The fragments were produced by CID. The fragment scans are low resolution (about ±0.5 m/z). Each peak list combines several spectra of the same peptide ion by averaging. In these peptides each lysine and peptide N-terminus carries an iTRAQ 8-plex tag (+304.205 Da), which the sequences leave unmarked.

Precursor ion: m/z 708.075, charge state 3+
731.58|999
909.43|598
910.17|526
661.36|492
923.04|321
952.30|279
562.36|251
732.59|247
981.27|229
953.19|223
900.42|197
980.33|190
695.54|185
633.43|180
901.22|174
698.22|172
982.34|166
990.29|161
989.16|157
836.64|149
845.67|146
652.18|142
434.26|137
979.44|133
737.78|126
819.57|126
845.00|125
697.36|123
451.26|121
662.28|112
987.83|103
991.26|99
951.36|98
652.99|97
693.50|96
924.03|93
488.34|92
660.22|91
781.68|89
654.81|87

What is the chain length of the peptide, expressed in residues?
The peptide has 13 residues.

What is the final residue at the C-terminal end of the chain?
Residue: lysine (K).

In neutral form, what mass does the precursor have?
From (m/z − 1.00728) × 3 we get 2121.203 Da.

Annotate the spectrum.
* 451.26 = y1 +K
* 819.57 = y5
* 731.58 = y10^2
* 845.00 = y12^2 +QV
* 434.26 = b1 +E
* 562.36 = b2 +Q
* 661.36 = b3 +V
* 488.34 = y6^2 or y10^3
* 633.43 = a3 or y3-H2O
* 662.28 = b3 iso1

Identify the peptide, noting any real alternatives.
* EQVPPYERPALSK: 0.99

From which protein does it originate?
Monodehydroascorbate reductase 2 (MDAR2, Q93WJ8), residues 41 to 53.

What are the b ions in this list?
b1, b2 and b3.